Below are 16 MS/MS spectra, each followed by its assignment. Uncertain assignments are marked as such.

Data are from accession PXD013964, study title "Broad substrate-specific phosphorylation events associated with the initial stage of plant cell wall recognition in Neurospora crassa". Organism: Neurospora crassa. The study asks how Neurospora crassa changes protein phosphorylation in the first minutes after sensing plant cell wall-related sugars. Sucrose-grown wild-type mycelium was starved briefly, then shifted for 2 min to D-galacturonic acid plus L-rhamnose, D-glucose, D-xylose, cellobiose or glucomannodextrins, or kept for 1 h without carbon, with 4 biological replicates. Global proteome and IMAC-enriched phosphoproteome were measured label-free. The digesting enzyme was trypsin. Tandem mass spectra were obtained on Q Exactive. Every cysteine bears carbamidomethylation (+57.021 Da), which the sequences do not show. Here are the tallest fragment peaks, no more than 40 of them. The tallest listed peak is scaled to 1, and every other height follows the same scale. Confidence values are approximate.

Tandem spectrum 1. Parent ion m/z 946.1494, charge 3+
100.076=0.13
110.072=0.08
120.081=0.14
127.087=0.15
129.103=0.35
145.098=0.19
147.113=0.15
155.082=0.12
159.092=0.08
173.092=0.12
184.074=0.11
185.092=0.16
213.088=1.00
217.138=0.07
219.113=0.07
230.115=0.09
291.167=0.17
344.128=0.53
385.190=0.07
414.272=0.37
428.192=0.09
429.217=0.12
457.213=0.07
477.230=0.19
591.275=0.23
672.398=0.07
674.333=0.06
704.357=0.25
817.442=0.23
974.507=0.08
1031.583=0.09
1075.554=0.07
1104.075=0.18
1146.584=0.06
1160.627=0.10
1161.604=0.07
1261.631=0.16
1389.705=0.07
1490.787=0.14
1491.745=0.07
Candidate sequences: no confident match

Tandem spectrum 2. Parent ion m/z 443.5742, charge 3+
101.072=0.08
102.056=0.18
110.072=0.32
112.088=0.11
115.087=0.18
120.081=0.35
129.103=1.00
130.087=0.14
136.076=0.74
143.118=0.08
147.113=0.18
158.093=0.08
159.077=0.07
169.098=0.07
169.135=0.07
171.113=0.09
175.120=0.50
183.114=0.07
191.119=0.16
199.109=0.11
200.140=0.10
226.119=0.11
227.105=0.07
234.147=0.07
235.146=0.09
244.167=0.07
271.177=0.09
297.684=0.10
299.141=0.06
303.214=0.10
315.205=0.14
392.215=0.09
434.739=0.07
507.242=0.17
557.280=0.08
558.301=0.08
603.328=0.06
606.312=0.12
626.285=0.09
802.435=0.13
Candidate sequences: {"QPAPRATVGFER": "25%"}
Interpreted peaks:
101.072=0.08 (a1)
102.056=0.18 (E immonium)
110.072=0.32 (n/a)
112.088=0.11 (R-NH3 immonium)
115.087=0.18 (n/a)
120.081=0.35 (F immonium)
129.103=1.00 (n/a)
130.087=0.14 (n/a)
136.076=0.74 (n/a)
143.118=0.08 (n/a)
147.113=0.18 (n/a)
158.093=0.08 (y1-NH3)
159.077=0.07 (n/a)
169.098=0.07 (n/a)
169.135=0.07 (n/a)
171.113=0.09 (n/a)
175.120=0.50 (y1)
183.114=0.07 (n/a)
191.119=0.16 (n/a)
199.109=0.11 (n/a)
200.140=0.10 (n/a)
226.119=0.11 (b2)
227.105=0.07 (n/a)
234.147=0.07 (n/a)
235.146=0.09 (n/a)
244.167=0.07 (n/a)
271.177=0.09 (n/a)
297.684=0.10 (n/a)
299.141=0.06 (n/a)
303.214=0.10 (n/a)
315.205=0.14 (n/a)
392.215=0.09 (n/a)
434.739=0.07 (n/a)
507.242=0.17 (n/a)
557.280=0.08 (n/a)
558.301=0.08 (n/a)
603.328=0.06 (b6-H2O)
606.312=0.12 (n/a)
626.285=0.09 (n/a)
802.435=0.13 (n/a)

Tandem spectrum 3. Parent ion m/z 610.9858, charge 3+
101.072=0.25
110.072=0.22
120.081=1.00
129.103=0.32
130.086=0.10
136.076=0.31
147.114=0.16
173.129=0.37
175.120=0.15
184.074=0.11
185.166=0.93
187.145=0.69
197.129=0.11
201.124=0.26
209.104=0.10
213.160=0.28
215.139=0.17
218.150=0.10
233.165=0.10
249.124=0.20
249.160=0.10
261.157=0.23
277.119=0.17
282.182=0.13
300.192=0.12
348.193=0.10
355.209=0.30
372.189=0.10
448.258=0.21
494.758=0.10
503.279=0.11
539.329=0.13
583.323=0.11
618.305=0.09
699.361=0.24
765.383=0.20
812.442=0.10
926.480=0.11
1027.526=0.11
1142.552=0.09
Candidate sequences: unidentified

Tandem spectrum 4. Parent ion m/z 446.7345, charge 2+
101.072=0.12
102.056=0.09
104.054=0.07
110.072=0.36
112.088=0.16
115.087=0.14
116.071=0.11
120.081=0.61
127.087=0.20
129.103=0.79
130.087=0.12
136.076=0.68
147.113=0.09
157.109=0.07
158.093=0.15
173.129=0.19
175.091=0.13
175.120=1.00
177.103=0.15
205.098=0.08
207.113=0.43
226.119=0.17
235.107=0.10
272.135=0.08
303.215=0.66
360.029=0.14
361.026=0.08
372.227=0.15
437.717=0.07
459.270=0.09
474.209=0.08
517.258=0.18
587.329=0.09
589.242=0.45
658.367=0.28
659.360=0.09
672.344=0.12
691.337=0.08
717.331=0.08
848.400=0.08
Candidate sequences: {"AYAQNVAR": "80%"}
Interpreted peaks:
101.072=0.12 (Q immonium)
102.056=0.09 (n/a)
104.054=0.07 (n/a)
110.072=0.36 (n/a)
112.088=0.16 (R-NH3 immonium)
115.087=0.14 (n/a)
116.071=0.11 (n/a)
120.081=0.61 (n/a)
127.087=0.20 (n/a)
129.103=0.79 (n/a)
130.087=0.12 (n/a)
136.076=0.68 (Y immonium)
147.113=0.09 (n/a)
157.109=0.07 (y1-H2O)
158.093=0.15 (y1-NH3)
173.129=0.19 (n/a)
175.091=0.13 (n/a)
175.120=1.00 (y1)
177.103=0.15 (n/a)
205.098=0.08 (n/a)
207.113=0.43 (a2)
226.119=0.17 (n/a)
235.107=0.10 (b2)
272.135=0.08 (n/a)
303.215=0.66 (n/a)
360.029=0.14 (n/a)
361.026=0.08 (n/a)
372.227=0.15 (n/a)
437.717=0.07 (n/a)
459.270=0.09 (y4)
474.209=0.08 (n/a)
517.258=0.18 (n/a)
587.329=0.09 (y5)
589.242=0.45 (n/a)
658.367=0.28 (y6)
659.360=0.09 (n/a)
672.344=0.12 (n/a)
691.337=0.08 (n/a)
717.331=0.08 (n/a)
848.400=0.08 (n/a)

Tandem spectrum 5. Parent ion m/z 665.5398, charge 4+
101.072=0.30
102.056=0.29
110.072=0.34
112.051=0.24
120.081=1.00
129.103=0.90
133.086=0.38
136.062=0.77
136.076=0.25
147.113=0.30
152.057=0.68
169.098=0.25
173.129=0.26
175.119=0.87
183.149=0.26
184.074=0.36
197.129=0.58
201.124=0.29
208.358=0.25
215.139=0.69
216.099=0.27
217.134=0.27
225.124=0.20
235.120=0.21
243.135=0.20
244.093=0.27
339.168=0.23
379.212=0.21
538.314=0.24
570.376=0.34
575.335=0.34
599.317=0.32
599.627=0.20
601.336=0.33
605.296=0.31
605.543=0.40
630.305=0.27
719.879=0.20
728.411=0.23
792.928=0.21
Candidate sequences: no confident match

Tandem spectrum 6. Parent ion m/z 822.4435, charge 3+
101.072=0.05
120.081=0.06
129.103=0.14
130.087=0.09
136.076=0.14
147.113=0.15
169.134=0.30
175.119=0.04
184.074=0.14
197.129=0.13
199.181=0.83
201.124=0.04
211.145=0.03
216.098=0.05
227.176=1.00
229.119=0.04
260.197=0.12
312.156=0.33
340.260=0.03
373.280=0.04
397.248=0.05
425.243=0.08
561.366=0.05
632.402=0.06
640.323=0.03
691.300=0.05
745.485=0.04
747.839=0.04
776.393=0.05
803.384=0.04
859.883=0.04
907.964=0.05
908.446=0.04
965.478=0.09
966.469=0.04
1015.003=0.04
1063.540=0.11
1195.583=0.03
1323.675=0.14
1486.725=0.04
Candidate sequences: none found

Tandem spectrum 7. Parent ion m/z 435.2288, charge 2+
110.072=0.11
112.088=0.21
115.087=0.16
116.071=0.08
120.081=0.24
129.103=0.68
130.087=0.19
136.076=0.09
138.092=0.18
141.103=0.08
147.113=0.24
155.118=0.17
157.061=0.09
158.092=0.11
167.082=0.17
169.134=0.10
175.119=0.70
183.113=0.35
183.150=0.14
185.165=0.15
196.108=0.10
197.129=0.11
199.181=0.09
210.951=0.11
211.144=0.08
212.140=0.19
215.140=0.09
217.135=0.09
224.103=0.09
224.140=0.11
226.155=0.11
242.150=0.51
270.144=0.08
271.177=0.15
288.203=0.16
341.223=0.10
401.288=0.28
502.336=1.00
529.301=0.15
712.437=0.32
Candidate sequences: {"SS[Phospho]ITLIR": "55%", "S[Phospho]SITLIR": "30%", "S[Phospho]SITILR": "5%"}
Interpreted peaks under the best match:
110.072=0.11 (n/a)
112.088=0.21 (R-NH3 immonium)
115.087=0.16 (n/a)
116.071=0.08 (n/a)
120.081=0.24 (n/a)
129.103=0.68 (n/a)
130.087=0.19 (n/a)
136.076=0.09 (n/a)
138.092=0.18 (n/a)
141.103=0.08 (n/a)
147.113=0.24 (n/a)
155.118=0.17 (n/a)
157.061=0.09 (b2-H3PO4)
158.092=0.11 (y1-NH3)
167.082=0.17 (n/a)
169.134=0.10 (n/a)
175.119=0.70 (y1)
183.113=0.35 (n/a)
183.150=0.14 (n/a)
185.165=0.15 (n/a)
196.108=0.10 (n/a)
197.129=0.11 (n/a)
199.181=0.09 (n/a)
210.951=0.11 (n/a)
211.144=0.08 (n/a)
212.140=0.19 (n/a)
215.140=0.09 (n/a)
217.135=0.09 (n/a)
224.103=0.09 (n/a)
224.140=0.11 (n/a)
226.155=0.11 (n/a)
242.150=0.51 (n/a)
270.144=0.08 (b3-H3PO4)
271.177=0.15 (y2-NH3)
288.203=0.16 (y2)
341.223=0.10 (n/a)
401.288=0.28 (y3)
502.336=1.00 (y4)
529.301=0.15 (n/a)
712.437=0.32 (n/a)

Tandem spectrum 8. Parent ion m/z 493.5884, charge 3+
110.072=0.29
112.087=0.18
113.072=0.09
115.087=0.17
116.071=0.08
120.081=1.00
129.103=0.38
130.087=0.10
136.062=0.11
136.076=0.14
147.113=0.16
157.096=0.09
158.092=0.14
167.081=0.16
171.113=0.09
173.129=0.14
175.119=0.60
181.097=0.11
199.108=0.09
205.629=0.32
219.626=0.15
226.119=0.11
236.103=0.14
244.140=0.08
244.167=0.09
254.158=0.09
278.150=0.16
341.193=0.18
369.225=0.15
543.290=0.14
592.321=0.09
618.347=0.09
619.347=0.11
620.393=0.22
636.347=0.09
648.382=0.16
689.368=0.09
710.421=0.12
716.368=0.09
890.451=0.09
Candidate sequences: no confident match

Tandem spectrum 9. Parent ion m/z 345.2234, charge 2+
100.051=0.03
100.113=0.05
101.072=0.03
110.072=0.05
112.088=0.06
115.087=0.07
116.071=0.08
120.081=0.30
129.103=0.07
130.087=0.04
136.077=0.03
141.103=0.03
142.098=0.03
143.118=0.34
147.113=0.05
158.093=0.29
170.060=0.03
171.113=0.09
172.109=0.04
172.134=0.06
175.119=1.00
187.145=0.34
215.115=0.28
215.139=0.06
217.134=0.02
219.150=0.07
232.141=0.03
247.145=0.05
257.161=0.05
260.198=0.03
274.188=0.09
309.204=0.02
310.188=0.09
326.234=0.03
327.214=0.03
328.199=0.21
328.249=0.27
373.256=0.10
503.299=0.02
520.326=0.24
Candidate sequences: not identified

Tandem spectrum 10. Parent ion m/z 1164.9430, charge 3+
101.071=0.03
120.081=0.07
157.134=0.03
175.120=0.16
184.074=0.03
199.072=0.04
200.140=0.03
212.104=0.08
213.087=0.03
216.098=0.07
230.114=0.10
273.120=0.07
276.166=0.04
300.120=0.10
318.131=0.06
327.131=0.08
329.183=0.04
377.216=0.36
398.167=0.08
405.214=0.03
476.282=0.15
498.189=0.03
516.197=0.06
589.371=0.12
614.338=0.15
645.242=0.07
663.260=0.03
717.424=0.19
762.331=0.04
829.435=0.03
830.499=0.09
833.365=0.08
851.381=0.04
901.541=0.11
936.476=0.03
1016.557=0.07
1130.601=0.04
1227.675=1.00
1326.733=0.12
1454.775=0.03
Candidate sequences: not identified

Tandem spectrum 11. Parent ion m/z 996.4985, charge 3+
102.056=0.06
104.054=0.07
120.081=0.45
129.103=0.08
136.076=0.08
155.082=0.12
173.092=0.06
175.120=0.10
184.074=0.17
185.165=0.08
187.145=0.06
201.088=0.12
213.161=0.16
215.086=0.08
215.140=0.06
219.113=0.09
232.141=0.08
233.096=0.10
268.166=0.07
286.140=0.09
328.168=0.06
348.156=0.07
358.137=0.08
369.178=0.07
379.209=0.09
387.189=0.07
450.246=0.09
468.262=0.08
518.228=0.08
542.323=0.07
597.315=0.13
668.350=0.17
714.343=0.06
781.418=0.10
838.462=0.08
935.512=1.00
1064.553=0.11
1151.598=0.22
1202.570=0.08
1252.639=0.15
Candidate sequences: no confident match

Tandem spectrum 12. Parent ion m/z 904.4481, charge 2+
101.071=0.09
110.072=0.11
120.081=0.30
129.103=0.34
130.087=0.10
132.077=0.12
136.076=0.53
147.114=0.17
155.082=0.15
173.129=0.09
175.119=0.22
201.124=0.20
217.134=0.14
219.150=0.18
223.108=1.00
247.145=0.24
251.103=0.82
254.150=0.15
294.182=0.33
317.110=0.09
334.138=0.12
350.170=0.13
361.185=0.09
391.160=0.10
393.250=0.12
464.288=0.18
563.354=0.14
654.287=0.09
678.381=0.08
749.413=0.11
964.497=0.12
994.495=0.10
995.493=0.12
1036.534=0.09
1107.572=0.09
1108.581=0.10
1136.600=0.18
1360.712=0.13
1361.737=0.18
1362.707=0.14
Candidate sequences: unassigned

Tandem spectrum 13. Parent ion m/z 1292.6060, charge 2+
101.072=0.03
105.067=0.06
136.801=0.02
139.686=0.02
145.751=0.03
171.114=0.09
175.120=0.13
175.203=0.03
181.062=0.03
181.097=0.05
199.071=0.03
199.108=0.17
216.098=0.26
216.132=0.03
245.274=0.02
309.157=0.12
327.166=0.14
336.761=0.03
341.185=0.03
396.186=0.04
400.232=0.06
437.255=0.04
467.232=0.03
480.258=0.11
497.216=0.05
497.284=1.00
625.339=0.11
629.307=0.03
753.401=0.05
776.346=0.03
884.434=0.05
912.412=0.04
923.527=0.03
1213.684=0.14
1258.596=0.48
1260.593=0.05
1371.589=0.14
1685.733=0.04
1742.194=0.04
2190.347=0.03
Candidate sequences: no reliable match

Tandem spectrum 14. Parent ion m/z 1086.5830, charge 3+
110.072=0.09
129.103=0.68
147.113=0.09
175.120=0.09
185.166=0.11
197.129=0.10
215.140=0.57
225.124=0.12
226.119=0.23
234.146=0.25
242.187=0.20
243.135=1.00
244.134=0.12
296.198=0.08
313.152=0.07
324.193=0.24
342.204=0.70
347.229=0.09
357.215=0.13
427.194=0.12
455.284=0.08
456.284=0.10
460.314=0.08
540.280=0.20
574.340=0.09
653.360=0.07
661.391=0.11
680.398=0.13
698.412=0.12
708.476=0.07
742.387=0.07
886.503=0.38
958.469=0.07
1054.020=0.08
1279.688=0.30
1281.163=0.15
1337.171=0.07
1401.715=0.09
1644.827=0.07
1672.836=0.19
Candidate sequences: not identified

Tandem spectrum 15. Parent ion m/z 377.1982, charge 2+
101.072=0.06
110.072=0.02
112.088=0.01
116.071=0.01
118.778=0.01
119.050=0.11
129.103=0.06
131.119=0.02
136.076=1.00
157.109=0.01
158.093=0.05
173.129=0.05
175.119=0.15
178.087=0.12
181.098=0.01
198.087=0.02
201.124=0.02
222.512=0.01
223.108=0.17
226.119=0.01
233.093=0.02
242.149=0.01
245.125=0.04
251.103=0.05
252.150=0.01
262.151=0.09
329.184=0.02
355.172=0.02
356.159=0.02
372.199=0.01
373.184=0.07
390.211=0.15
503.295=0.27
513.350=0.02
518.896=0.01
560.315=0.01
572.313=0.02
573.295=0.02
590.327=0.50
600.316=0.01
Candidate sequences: none found

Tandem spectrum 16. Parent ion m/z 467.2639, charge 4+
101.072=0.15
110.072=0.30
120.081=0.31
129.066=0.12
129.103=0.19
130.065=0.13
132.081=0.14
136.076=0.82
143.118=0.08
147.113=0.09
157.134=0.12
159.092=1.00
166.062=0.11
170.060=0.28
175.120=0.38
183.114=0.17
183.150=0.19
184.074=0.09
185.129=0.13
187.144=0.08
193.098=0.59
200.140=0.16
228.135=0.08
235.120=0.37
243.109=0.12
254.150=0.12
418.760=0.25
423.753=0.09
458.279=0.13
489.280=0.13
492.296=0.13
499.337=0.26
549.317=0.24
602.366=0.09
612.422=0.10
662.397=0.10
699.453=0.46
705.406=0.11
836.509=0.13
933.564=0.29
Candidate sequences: unidentified